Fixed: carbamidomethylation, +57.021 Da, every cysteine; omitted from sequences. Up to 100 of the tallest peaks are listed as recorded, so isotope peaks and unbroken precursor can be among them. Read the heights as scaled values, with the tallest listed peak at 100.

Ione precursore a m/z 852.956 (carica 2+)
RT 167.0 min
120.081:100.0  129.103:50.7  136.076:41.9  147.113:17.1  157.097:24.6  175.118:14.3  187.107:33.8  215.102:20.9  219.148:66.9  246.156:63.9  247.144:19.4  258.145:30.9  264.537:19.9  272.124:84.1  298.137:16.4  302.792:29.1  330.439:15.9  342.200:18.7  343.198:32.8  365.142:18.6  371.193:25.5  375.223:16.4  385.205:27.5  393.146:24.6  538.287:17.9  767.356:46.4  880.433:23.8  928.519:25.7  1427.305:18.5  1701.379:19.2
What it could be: {"GVDVILDIIGGDYVEK": "almost certain"}
Elemental formula: C77H125N17O26
Intensity explained: 45%
Bond coverage: 8 of 15
Protein: Probable zinc-binding dehydrogenase (PMI1208, B4ETT8)
Fragment assignments: a2 (129.103), Imm-Y (136.076), y1 (147.113), b2 (157.097), y2-H2O (258.145), b3 (272.124), ILD internal (342.200), a4 (343.198), b4 (371.193), y3 (375.223), y4 (538.287), y7 (767.356), y8 (880.433)

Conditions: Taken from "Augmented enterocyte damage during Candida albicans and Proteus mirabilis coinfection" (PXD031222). Species in the dataset: Candida albicans and Proteus mirabilis HI4320. The sample: strain: HI4320; medium: KBM cell culture medium; treatment: none (unconditioned medium); time: 5 h. Cleavage enzyme: trypsin. The instrument was Q Exactive HF.